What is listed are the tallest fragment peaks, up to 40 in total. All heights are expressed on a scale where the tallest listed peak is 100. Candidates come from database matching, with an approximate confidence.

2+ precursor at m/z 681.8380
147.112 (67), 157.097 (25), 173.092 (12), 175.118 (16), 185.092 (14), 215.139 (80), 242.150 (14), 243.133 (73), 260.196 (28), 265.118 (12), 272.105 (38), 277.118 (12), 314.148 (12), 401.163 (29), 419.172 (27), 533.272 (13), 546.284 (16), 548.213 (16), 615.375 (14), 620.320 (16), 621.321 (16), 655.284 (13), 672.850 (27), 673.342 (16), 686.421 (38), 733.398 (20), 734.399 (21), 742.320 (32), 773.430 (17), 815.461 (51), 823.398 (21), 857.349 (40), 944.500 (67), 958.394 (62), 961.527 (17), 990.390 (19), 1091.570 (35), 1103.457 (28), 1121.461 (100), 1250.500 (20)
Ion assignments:
147.112  y1
260.196  y2
615.375  y5
686.421  y6
815.461  y7
944.500  y8
1091.570  y9
546.284  y9++
272.105  b2
419.172  b3
548.213  b4
990.390  b8
401.163  b3-H2O
Putative peptide: C(pyrocam)KFEEAQNILK
Confidence: 75%
Other contenders: something else (prob. 25%)

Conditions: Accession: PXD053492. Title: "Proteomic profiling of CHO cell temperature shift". The biological source of the sample is Cricetulus griseus. Experimental condition: strain: CHO-K1 (monoclonal antibody producing); material: cells; medium: SFM-II; treatment: temperature shift to 31 °C. The proteins underwent trypsin digestion. The spectra come from Orbitrap Eclipse, and fragmentation was by HCD.